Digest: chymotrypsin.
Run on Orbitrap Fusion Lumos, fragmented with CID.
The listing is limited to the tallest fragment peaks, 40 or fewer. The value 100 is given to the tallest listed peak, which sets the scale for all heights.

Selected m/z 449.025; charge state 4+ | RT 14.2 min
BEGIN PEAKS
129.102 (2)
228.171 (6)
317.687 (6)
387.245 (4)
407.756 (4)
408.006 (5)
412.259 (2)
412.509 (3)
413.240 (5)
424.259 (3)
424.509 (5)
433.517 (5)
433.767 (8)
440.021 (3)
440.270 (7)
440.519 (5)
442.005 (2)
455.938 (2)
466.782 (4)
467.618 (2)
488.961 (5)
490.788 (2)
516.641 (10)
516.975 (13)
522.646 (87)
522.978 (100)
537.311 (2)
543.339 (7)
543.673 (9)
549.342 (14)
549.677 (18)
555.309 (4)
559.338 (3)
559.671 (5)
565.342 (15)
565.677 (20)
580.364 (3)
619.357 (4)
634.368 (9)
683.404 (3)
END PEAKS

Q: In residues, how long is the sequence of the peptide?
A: 15 amino acid residues.

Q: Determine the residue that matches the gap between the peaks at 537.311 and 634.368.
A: The step is 97.057; proline (P) has residue mass 97.053 and matches it.

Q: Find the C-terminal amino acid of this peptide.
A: F (phenylalanine).

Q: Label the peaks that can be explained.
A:
mz,ion
228.171,b2
317.687,y5^2+
387.245,b10^3+
413.240,y10^3+
424.259,y14^4+
424.509,y14^4+ iso1
455.938,y11^3+
488.961,y12^3+
490.788,y8^2+
522.646,y13^3+
522.978,y13^3+ iso1
537.311,y4
543.339,b14^3+
543.673,b14^3+ iso1
555.309,y9^2+
565.342,y14^3+
565.677,y14^3+ iso1
580.364,b10^2+
619.357,y10^2+
634.368,y5
683.404,y11^2+

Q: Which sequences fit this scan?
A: VKTVKKEKAFPSRKF
Match confidence: 0.99